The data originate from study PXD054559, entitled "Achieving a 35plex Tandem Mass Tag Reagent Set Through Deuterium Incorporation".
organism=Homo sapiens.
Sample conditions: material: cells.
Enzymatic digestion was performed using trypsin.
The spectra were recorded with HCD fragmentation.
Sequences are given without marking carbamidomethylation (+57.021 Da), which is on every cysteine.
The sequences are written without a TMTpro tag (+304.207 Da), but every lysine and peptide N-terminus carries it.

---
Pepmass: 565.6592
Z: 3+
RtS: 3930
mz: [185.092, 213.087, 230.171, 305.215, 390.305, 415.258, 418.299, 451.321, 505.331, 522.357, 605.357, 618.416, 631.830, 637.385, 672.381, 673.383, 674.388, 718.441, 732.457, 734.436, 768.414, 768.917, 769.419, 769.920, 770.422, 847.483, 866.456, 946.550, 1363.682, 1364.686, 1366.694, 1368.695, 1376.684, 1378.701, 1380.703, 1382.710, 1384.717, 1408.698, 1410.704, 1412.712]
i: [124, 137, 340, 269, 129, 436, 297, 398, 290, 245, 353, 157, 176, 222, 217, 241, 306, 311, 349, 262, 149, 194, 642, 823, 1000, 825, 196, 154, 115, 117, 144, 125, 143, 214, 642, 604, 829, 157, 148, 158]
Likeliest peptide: no reliable match